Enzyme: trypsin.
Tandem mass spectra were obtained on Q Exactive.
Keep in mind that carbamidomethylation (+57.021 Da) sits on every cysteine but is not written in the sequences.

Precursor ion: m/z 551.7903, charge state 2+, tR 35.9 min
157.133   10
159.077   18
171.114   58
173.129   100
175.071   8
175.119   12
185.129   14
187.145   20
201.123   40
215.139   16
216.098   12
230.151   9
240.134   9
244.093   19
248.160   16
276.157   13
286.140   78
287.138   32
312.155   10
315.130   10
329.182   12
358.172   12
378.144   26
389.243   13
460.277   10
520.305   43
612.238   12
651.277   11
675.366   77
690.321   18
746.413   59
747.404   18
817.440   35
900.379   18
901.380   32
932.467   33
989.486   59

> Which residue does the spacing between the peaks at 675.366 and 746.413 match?
The spacing comes out at 71.047. That corresponds to alanine (A), residue mass 71.037.

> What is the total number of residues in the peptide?
11 residues in total.

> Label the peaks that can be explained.
276.16 (y2 +EK), 389.24 (y3 +I), 460.28 (y4 +A), 675.37 (y6 +SQ), 746.41 (y7 +A), 817.44 (y8 +A), 932.47 (y9 +D), 989.49 (y10 +G), 171.11 (b2 +LG), 286.14 (b3 +D), 329.18 (y6-H2O²⁺), 157.13 (internal AI-CO), 159.08 (internal AS), 185.13 (internal AI), 216.10 (internal SQ), 244.09 (internal GDA), 315.13 (internal GDAA), 358.17 (internal AASQ)

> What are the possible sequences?
LGDAASQAIEK 0.99

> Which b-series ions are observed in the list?
b2 and b3.

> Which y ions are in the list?
y2, y3, y4, y6, y7, y8, y9 and y10.

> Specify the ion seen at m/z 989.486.
The peak at m/z 989.486 is the ion y10, which here means the last 10 residues (GDAASQAIEK), charge 1+.